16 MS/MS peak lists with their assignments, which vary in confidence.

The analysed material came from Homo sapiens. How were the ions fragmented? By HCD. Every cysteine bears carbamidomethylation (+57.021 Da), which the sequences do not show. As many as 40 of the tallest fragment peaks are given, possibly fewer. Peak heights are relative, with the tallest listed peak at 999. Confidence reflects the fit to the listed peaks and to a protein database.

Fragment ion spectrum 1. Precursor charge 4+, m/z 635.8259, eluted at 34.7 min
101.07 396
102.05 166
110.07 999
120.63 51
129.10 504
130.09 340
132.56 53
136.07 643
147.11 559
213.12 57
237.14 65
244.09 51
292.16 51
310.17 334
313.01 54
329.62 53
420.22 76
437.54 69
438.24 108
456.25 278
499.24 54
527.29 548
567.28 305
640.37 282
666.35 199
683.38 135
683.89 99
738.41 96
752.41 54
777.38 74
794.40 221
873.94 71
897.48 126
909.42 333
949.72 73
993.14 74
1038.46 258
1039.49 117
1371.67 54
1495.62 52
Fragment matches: y1 147.11, y2 310.17, y3 438.24, y4 567.28, y5 666.35, y6 794.40, y7 909.42, y8 1038.46, b4 456.25, b5 527.29, b6 640.37, b8 897.48, b12(2+) 683.38, b15(2+) 873.94, y1-H2O 129.10, y1-NH3 130.09, y2-H2O 292.16, y3-H2O 420.22, y6-NH3 777.38, DQ internal 244.09, immonium Q 101.07, immonium E 102.05, immonium H 110.07, immonium Y 136.07
Peptide: RLADALQELRAQHEDQVEQYK, probability 99%
Mods: none | Calculated mass: 2539.2779 Da | Matched intensity: 87% | Protein: Prelamin-A/C (LMNA, P02545) | Organism: Homo sapiens | Order not fixed by the main ion series: R1-D4, Q7-E8, L9-Q12

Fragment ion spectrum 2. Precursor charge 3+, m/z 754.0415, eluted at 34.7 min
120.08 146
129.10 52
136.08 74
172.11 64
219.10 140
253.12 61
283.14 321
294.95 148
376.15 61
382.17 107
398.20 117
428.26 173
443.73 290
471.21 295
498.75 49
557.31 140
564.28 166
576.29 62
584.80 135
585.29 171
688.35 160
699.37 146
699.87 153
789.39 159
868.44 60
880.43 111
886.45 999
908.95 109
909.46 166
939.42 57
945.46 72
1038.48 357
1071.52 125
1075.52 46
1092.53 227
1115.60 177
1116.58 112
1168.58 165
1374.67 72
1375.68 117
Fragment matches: y4 428.26, y5 557.31, y6 688.35, y7 789.39, y8 886.45, y8(2+) 443.73, y10 1071.52, y11 1168.58, y11(2+) 584.80, b10 945.46, b11 1092.53, b14 1374.67, y8-H2O 868.44, y9-H2O(2+) 498.75, b4-H2O 398.20, b11-NH3 1075.52, PGQ internal 283.14, immonium F 120.08, y11(2+) 13C 585.29
Peptide: TKEGSGIASNFPGQPTMEPVGR, probability 90%
Mods: none | Calculated mass: 2259.0954 Da | Matched intensity: 57% | Protein: Protein FAM9A (FAM9A, Q8IZU1) | Organism: Homo sapiens | Order not fixed by the main ion series: T1-N10, G13-Q14, P19-R22

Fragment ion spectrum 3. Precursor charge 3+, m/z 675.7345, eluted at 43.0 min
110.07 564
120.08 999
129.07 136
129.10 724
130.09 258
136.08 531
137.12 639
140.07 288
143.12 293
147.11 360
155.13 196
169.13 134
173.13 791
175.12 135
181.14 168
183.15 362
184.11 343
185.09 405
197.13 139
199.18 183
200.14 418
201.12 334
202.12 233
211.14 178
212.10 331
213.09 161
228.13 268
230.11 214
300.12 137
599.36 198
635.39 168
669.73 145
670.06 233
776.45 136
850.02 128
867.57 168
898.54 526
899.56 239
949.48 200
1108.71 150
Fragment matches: y1 147.11, y3(2+) 173.13, y8 867.57, y10 1108.71, y15(2+) 850.02, y16(2+) 898.54, y16(3+) 599.36, b2 230.11, y1-H2O 129.10, y1-NH3 130.09, b2-H2O 212.10, b2-NH3 213.09, a2 202.12, p-H2O(3+) 669.73, p-NH3(3+) 670.06, PSD internal 300.12, immonium F 120.08
Peptide: QTPSDFLKQIIGRPVVVK, probability 90%
Mods: none | Calculated mass: 2024.1782 Da | Matched intensity: 47% | Protein: U6 snRNA-associated Sm-like protein LSm6 (LSM6, P62312) | Organism: Homo sapiens | Order not fixed by the main ion series: Q1-T2, S4-K8, Q9-I10, I11-V15

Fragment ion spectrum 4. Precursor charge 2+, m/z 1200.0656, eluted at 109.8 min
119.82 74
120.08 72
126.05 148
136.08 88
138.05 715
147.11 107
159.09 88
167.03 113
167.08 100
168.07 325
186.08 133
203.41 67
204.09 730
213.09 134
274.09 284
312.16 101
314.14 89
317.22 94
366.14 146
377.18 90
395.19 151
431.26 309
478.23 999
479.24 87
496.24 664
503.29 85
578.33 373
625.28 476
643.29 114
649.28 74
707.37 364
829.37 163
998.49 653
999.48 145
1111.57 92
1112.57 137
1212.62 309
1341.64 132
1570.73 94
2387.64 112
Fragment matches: y1 147.11, y3 317.22, y4 431.26, y5 578.33, y6 707.37, y8 998.49, y9 1111.57, y10 1212.62, y13 1570.73, b3 312.16, b6 643.29, b7 829.37, b4-H2O 395.19, b5-H2O 496.24, b6-H2O 625.28, immonium F 120.08, immonium Y 136.08, immonium W 159.09
Peptide: [Gln->pyro-Glu]-QLSTTEWNDETLYQEFNGLK, probability 90%
Mods: cyclisation to pyroglutamate on the N-terminus | Calculated mass: 2398.0965 Da | Matched intensity: 47% | Protein: Chitotriosidase-1 (CHIT1, Q13231) | Organism: Homo sapiens | Order not fixed by the main ion series: Q1-S3, T4-E6, N8-E10, Y13-Q14, G18-L19

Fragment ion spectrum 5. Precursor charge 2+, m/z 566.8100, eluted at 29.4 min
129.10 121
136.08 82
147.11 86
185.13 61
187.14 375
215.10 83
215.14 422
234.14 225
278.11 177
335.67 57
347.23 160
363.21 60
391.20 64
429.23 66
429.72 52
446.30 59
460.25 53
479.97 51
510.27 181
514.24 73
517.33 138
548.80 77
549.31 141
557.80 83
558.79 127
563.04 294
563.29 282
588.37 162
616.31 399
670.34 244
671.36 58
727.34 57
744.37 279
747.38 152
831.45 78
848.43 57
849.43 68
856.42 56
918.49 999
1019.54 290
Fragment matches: y1 147.11, y2 234.14, y3 347.23, y4 446.30, y5 517.33, y6 588.37, y8 831.45, y9 918.49, y10 1019.54, y10(2+) 510.27, b2 215.14, y1-H2O 129.10, a2 187.14
Peptide: ITSDQAAVISK, probability 90%
Mods: none | Calculated mass: 1131.6136 Da | Matched intensity: 50% | Protein: COMM domain-containing protein 1 (COMMD1, Q8N668) | Organism: Homo sapiens | Order not fixed by the main ion series: D4-Q5

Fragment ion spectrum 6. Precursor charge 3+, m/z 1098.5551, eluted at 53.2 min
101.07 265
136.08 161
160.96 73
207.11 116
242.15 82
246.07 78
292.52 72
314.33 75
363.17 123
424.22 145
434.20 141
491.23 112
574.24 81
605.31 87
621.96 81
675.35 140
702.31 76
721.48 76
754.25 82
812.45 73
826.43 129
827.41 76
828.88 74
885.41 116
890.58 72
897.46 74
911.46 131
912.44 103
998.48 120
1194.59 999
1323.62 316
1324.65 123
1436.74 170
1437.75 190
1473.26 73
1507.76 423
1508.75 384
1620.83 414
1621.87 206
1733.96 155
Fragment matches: y6 826.43, y7 897.46, y10 1194.59, y11 1323.62, y12 1436.74, y13 1507.76, y14 1620.83, b3 363.17, b4 434.20, b5 491.23, b7 675.35, a2 207.11, QL internal 242.15, immonium Q 101.07, immonium Y 136.08, y12 13C 1437.75
Peptide: AYQAGLASPENSEQLIIALEPEAASIYCRK at M+1, probability 65%; or AYQAGLASPEN[Deamidated]SEQLIIALEPEAASIYCRK, probability 15%; or AYQAGLASPENSEQ[Deamidated]LIIALEPEAASIYCRK, probability 10%
Protein: Heat shock 70 kDa protein 12A (HSPA12A, O43301) | Organism: Homo sapiens

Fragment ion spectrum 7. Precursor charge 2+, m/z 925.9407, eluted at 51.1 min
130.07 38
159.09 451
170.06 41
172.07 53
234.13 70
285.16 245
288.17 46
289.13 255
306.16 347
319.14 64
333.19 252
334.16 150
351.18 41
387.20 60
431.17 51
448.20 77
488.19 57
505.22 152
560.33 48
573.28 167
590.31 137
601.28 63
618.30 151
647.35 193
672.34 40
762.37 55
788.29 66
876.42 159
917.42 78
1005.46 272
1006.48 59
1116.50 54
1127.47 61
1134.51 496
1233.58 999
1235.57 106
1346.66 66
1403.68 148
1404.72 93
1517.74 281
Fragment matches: y2 333.19, y5 647.35, y6 762.37, y7 876.42, y8 1005.46, y9 1134.51, y10 1233.58, y11 1346.66, y12 1403.68, y13 1517.74, b2 334.16, b3 448.20, b4 505.22, b5 618.30, y9-H2O 1116.50, b3-NH3 431.17, b4-NH3 488.19, b5-NH3 601.28, a2 306.16, a5 590.31, p-NH3(2+) 917.42, NG internal 172.07, NGI internal 285.16, FNG internal 319.14, immonium W 159.09
Peptide: WFNGIVEENDSNIWK, probability 99%
Mods: none | Calculated mass: 1849.8635 Da | Matched intensity: 81% | Protein: Transmembrane protein 182 (TMEM182, Q6ZP80) | Organism: Homo sapiens | Order not fixed by the main ion series: W1-F2, S11-I13, W14-K15

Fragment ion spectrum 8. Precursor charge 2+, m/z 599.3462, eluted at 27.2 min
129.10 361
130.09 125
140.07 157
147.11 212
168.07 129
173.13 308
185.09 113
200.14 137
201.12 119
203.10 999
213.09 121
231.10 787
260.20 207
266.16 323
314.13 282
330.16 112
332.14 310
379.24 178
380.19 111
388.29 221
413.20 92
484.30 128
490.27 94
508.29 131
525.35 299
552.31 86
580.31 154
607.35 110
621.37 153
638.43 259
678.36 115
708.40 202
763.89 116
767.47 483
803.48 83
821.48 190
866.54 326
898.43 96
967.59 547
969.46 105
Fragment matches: y1 147.11, y2 260.20, y3 388.29, y4 525.35, y5 638.43, y6 767.47, y7 866.54, y8 967.59, y8(2+) 484.30, b2 231.10, b3 332.14, y1-H2O 129.10, y1-NH3 130.09, b2-H2O 213.09, b3-H2O 314.13, b4-H2O 413.20, a2 203.10, TV-CO internal 173.13, TV internal 201.12, HK internal 266.16, ETV internal 330.16, LHK internal 379.24, ELH internal 380.19, ELHK internal 508.29
Peptide: TETVELHKLK, probability 99%
Mods: none | Calculated mass: 1196.6765 Da | Matched intensity: 78% | Protein: SAP domain-containing ribonucleoprotein (SARNP, P82979) | Organism: Homo sapiens | Order not fixed by the main ion series: T1-E2

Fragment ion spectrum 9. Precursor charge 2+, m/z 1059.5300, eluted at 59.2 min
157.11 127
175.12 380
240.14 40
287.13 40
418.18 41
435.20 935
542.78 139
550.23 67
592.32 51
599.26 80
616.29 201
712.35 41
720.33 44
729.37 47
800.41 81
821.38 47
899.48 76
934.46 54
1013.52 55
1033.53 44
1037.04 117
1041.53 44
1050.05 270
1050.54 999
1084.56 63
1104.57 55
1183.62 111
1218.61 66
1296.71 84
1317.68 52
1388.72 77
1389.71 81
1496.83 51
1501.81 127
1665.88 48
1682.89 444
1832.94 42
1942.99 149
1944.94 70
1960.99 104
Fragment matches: y1 175.12, y3 435.20, y4 550.23, y6 720.33, y7 821.38, y8 934.46, y9 1033.53, y10 1104.57, y11 1218.61, y12 1317.68, y13 1388.72, y14 1501.81, y17 1832.94, y18 1960.99, b5 616.29, b6 729.37, b7 800.41, b8 899.48, b9 1013.52, b10 1084.56, b10(2+) 542.78, b11 1183.62, b11(2+) 592.32, b12 1296.71, b14 1496.83, b16 1682.89, b18 1942.99, y1-H2O 157.11, y2-NH3 287.13, y3-NH3 418.18, b5-NH3 599.26, b6-NH3 712.35, b16-NH3 1665.88, p-H2O(2+) 1050.05, p-NH3(2+) 1050.54
Peptide: RQMAEIAVNAVLTVADMER at M+1, probability 90%
Mods: none | Calculated mass: 2116.0769 Da | Matched intensity: 94% | Protein: T-complex protein 1 subunit epsilon (CCT5, P48643) | Organism: Homo sapiens | Order not fixed by the main ion series: M3-E5, M17-E18

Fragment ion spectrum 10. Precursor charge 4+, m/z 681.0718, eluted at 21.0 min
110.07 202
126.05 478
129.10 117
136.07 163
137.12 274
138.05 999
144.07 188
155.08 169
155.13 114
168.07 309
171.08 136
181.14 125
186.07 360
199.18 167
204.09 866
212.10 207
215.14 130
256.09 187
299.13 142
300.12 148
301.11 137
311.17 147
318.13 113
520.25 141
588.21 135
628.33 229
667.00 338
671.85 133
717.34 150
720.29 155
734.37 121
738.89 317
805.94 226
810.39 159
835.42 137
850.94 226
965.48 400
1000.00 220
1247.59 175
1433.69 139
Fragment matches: y6 520.25, y8 734.37, y9 835.42, y13 1247.59, y15 1433.69, y15(2+) 717.34, y17(2+) 810.39, y20(2+) 965.48, immonium H 110.07
Peptide: RMSGECAPNVSVSVSTSHTTISGGGSR, probability 90%
Mods: only the fixed ones | Calculated mass: 2720.2606 Da | Matched intensity: 18% | Protein: Keratin, type II cytoskeletal 1 (KRT1, P04264) | Organism: Homo sapiens | Order not fixed by the main ion series: R1-A7, P8-V10, S11-V12, S13-V14, S15-H18, T20-I21, S22-R27

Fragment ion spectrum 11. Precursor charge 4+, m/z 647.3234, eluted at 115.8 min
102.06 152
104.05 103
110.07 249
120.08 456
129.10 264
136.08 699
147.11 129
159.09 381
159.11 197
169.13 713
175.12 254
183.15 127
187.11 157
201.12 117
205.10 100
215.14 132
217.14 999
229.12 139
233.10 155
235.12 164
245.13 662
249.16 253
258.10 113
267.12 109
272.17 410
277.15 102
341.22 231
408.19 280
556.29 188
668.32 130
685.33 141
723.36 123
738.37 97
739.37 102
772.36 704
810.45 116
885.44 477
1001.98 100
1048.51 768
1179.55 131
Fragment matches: y1 175.12, y4 556.29, y5 685.33, y6 772.36, y7 885.44, y8 1048.51, y9 1179.55, IMY internal 408.19, immonium E 102.06, immonium M 104.05, immonium F 120.08, immonium Y 136.08
Peptide: [Acetyl]-NTPVKCAGAPQKIMYLSEAYFR, probability 90%
Mods: acetylation on the N-terminus | Calculated mass: 2585.2771 Da | Matched intensity: 40% | Protein: Sulfide:quinone oxidoreductase, mitochondrial (SQOR, Q9Y6N5) | Organism: Homo sapiens | Order not fixed by the main ion series: N1-I13, A19-F21

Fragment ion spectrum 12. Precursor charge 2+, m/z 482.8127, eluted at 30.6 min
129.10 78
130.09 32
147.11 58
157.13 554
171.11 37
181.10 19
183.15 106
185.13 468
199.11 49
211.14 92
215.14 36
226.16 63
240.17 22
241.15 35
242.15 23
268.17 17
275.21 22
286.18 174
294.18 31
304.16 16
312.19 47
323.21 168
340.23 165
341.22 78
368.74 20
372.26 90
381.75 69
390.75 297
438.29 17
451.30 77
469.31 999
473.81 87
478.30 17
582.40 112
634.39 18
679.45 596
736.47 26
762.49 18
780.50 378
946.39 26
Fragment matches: y1 147.11, y2 275.21, y3 372.26, y4 469.31, y5 582.40, y6 679.45, y6(2+) 340.23, y7 780.50, y7(2+) 390.75, b2 185.13, b3 286.18, y1-H2O 129.10, y1-NH3 130.09, y4-H2O 451.30, y7-H2O 762.49, y7-H2O(2+) 381.75, y8-H2O(2+) 438.29, b3-H2O 268.17, b5-H2O 478.30, a2 157.13, p-H2O(2+) 473.81, TP-CO internal 171.11, TP-H2O internal 181.10, PL-CO internal 183.15, TP internal 199.11, PL internal 211.14, IT internal 215.14, PK internal 226.16, ITP-H2O internal 294.18, ITP internal 312.19, PPK internal 323.21
Peptide: AITPLPPKK, probability 90%
Mods: none | Calculated mass: 963.6117 Da | Matched intensity: 95% | Protein: Mimecan (OGN, P20774) | Organism: Homo sapiens | Order not fixed by the main ion series: A1-I2

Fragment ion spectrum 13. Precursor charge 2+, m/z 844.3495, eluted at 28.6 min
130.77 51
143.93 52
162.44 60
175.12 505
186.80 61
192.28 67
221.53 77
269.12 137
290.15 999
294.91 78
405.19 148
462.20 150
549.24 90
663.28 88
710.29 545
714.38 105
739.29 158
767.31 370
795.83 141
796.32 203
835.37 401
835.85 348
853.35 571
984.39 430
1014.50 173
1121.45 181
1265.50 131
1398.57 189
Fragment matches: y1 175.12, y2 290.15, y4 462.20, y6 739.29, y7 796.32, y8 853.35, y9 984.39, y10 1121.45, y12 1265.50, y14(2+) 710.29, y16(2+) 767.31, y17(2+) 795.83, b4 269.12, b16 1398.57, b6-H2O 405.19, b8-H2O 549.24, p-NH3(2+) 835.85
Peptide: PGGGPGGSHMGGNYGDDR, probability 99%
Mods: none | Calculated mass: 1686.6805 Da | Matched intensity: 81% | Protein: RNA-binding protein FUS (FUS, P35637) | Organism: Homo sapiens | Order not fixed by the main ion series: P5-G6, G7-S8, N13-Y14, G15-D16

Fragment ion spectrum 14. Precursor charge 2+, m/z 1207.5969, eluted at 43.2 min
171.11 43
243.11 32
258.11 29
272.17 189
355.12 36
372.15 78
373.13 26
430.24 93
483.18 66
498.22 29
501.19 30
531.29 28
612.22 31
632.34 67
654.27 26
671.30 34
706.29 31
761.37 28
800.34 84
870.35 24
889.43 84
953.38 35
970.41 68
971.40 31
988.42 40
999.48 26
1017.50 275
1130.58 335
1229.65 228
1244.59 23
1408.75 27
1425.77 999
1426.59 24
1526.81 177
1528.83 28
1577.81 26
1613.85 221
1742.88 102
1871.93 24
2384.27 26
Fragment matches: y2 272.17, y4 430.24, y5 531.29, y6 632.34, y7 761.37, y8 889.43, y9 1017.50, y10 1130.58, y11 1229.65, y13 1425.77, y14 1526.81, y15 1613.85, y16 1742.88, b2 171.11, b6 671.30, b7 800.34, b9 988.42, y9-H2O 999.48, y13-NH3 1408.75, b6-NH3 654.27, b8-NH3 870.35, b9-H2O 970.41, b9-NH3 971.40, NQ internal 243.11, QE internal 258.11, EEN-H2O internal 355.12, ENQ internal 372.15, EEN internal 373.13, EENQ internal 501.19
Peptide: AVEENQESTPVVIQQETTGTPR at M+1, probability 90%
Mods: none | Calculated mass: 2412.1769 Da | Matched intensity: 91% | Protein: Fibronectin (FN1, P02751) | Organism: Homo sapiens | Order not fixed by the main ion series: A1-V2, E3-Q6, P10-V11, G19-T20, P21-R22

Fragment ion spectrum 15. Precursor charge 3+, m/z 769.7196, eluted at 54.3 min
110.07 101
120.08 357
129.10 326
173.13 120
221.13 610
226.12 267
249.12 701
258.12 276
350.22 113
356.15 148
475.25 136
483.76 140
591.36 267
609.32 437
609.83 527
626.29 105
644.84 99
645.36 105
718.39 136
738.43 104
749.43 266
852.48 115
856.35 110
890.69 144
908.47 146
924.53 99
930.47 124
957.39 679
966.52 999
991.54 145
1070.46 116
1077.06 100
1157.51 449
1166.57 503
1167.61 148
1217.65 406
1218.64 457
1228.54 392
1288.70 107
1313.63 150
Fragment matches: y5 626.29, y7 856.35, y8 957.39, y9 1070.46, y10 1157.51, y11 1228.54, b3 350.22, b5 591.36, b6 738.43, b7 852.48, b8 966.52, b8(2+) 483.76, b8-NH3(2+) 475.25, immonium H 110.07, immonium F 120.08
Peptide: VIHLQFNNIASITDDTFCKA, probability 99%
Mods: only the fixed ones | Calculated mass: 2306.1365 Da | Matched intensity: 39% | Protein: Mimecan (OGN, P20774) | Organism: Homo sapiens | Order not fixed by the main ion series: V1-H3, L4-Q5, T16-A20

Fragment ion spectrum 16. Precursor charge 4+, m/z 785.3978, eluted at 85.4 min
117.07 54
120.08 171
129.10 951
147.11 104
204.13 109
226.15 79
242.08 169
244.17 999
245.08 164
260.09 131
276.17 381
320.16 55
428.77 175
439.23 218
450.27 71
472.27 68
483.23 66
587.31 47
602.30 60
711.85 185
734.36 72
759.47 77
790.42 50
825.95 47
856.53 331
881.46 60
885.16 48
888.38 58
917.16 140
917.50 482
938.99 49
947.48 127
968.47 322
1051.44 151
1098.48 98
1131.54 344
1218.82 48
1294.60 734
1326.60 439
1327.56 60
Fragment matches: y1 147.11, y2 244.17, y4 472.27, y5 587.31, y6 734.36, y8 968.47, y9 1131.54, y10 1294.60, y11(2+) 711.85, y1-H2O 129.10, y2-H2O 226.15, FK internal 276.17, FKY internal 439.23, FKYY internal 602.30, immonium F 120.08
Peptide: MQ[Deamidated]QGIKAGDALWLRFKYYSFFDLDPK, probability 55%; or MQQ[Deamidated]GIKAGDALWLRFKYYSFFDLDPK, probability 30%; or MQQGIKAGDALWLRFKYYSFFDLDPK at M+1, probability 5%
Protein: Fermitin family homolog 3 (FERMT3, Q86UX7) | Organism: Homo sapiens